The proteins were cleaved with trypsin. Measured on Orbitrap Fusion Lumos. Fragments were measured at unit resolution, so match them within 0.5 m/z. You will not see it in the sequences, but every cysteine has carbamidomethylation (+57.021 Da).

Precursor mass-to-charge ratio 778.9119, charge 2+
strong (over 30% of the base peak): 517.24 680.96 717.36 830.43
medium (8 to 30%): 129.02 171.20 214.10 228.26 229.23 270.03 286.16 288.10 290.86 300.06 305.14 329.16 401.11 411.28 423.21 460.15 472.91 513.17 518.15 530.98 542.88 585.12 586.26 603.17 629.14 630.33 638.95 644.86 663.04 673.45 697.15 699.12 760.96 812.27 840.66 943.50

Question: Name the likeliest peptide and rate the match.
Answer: DDGLNVLLSIPDSAK
ID confidence: near certain

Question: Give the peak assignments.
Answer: y1-H2O 129.02, b3-H2O 270.03, b3 288.10, y3 305.14, b4 401.11, y5 517.24, y5 isotope 518.15, a6 586.26, y6 630.33, y7 717.36, y8 830.43, y9 943.50

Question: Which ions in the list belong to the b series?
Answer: b3 and b4.